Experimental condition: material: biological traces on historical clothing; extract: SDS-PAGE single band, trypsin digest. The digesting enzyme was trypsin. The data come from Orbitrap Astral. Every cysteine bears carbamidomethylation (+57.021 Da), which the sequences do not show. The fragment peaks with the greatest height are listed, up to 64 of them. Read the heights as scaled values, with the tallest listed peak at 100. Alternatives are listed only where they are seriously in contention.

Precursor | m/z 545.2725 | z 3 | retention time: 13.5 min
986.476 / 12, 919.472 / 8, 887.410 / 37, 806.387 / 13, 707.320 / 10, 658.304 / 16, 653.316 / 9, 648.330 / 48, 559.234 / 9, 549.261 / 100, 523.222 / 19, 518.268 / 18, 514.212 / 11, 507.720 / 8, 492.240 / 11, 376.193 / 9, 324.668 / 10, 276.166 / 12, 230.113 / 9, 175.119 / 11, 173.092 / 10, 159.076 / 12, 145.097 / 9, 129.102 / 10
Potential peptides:
- TGAVKEGDEVVGSETR: confident, 99%
Formula: C66H112N20O28
Precursor error: +0.1 ppm
Cleavages seen: 9 of 15
Observed mass: 1632.796 Da
Residues whose order the peaks leave open: T1-G2, K5-E9, S13-E14
Peak labels: 159.076 b2 | 175.119 y1 | 230.113 b3 | 276.166 y2 | 324.668 y6(2+) | 492.240 y4 | 549.261 y5 | 648.330 y6 | 653.316 y12(2+) | 887.410 b9 | 986.476 b10